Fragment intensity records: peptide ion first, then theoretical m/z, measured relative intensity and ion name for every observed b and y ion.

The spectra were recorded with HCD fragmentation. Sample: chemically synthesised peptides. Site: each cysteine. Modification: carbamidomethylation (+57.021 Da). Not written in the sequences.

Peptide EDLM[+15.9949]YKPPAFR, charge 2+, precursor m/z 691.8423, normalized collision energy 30
175.119   0.060 <y1>
245.077   0.090 <b2>
294.169   0.010 <y5^2>
322.187   0.020 <y2>
358.161   0.130 <b3>
490.277   0.070 <y4>
505.196   0.090 <b4>
513.266   0.080 <y8^2>
569.807   0.140 <y9^2>
587.330   1.000 <y5>
627.321   0.020 <y10^2>
668.260   0.040 <b5>
715.425   0.190 <y6>
878.488   0.220 <y7>
1025.524   0.020 <y8>

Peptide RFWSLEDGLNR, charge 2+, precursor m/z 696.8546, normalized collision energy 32
175.119   0.450 <y1>
459.267   1.000 <y4>
574.294   0.150 <y5>
690.372   0.050 <b5>
819.415   0.150 <b6>
903.453   0.150 <y8>
934.442   0.750 <b7>
991.463   0.200 <b8>
1089.532   0.150 <y9>
1104.547   0.100 <b9>
1218.590   0.100 <b10>
1236.601   0.150 <y10>

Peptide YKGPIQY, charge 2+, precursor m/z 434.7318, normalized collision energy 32
182.081   1.000 <y1>
280.166   0.030 <b5^2>
292.166   0.190 <b2>
310.140   0.090 <y2>
349.187   0.080 <b3>
446.240   0.070 <b4>
559.324   0.200 <b5>
687.382   0.070 <b6>
705.393   0.130 <y6>

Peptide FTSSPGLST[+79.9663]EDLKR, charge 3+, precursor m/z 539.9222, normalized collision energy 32
175.119   0.190 <y1>
249.123   0.370 <b2>
416.298   0.100 <y3>
521.252   0.040 <y8^2>
531.325   0.160 <y4>
598.290   1.000 <y10^2>
641.806   0.140 <y11^2>
660.367   0.160 <y5>
685.322   0.160 <y12^2>
735.845   0.050 <y13^2>
928.414   0.130 <y7>
1098.519   0.080 <y9>
1195.572   0.060 <y10>

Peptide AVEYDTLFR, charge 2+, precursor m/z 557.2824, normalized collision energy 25
171.113   0.730 <b2>
175.119   0.060 <y1>
300.155   0.210 <b3>
322.187   0.180 <y2>
435.271   0.100 <y3>
463.219   0.050 <b4>
472.230   0.060 <y7^2>
521.764   0.050 <y8^2>
536.319   0.160 <y4>
578.246   0.020 <b5>
651.346   0.300 <y5>
814.409   0.550 <y6>
943.452   1.000 <y7>

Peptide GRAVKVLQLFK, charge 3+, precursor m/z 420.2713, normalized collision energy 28
147.113   0.410 <y1>
214.130   0.050 <b2>
256.669   0.060 <b5^2>
285.167   0.090 <b3>
294.181   0.330 <y2>
306.203   0.710 <b6^2>
324.708   0.120 <y5^2>
362.745   0.210 <b7^2>
374.242   0.070 <y6^2>
384.235   0.650 <b4>
407.265   0.330 <y3>
426.774   0.140 <b8^2>
438.289   0.060 <y7^2>
483.316   0.240 <b9^2>
512.330   1.000 <b5>
523.342   0.030 <y9^2>
535.324   0.440 <y4>
556.851   0.110 <b10^2>
611.399   0.190 <b6>
648.408   0.740 <y5>
724.483   0.060 <b7>
747.476   0.210 <y6>
852.541   0.030 <b8>
875.571   0.030 <y7>

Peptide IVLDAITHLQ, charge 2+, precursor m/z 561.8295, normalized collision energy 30
147.076   0.090 <y1>
213.160   1.000 <b2>
260.160   0.060 <y2>
326.244   0.050 <b3>
397.219   0.240 <y3>
441.271   0.030 <b4>
455.753   0.040 <y8^2>
498.267   0.280 <y4>
512.308   0.030 <b5>
611.351   0.120 <y5>
682.388   0.250 <y6>
797.415   0.430 <y7>
863.499   0.020 <b8>
910.499   0.900 <y8>
1009.568   0.100 <y9>

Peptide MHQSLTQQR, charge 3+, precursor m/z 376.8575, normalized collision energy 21
175.119   0.110 <y1>
216.122   0.050 <y3^2>
242.602   0.070 <b4^2>
266.646   0.200 <y4^2>
269.107   0.220 <b2>
303.178   0.380 <y2>
349.668   0.190 <b6^2>
397.165   0.090 <b3>
431.236   0.860 <y3>
484.197   0.570 <b4>
532.284   1.000 <y4>
597.281   0.210 <b5>
698.329   0.040 <b6>

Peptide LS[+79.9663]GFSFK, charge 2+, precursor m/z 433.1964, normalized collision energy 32
147.113   0.490 <y1>
264.644   0.050 <y4^2>
281.090   0.080 <b2>
294.181   0.810 <y2>
381.213   1.000 <y3>
528.282   0.320 <y4>
585.303   0.480 <y5>
752.302   0.260 <y6>

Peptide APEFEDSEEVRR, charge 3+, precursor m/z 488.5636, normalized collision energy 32
169.097   0.100 <b2>
175.119   0.090 <y1>
215.648   0.060 <y3^2>
280.169   0.040 <y4^2>
298.140   0.030 <b3>
388.206   0.440 <y6^2>
430.288   0.030 <y3>
445.720   0.190 <y7^2>
510.241   0.180 <y8^2>
583.775   1.000 <y9^2>
648.297   0.990 <y10^2>
696.823   0.220 <y11^2>
775.406   0.040 <y6>
890.433   0.010 <y7>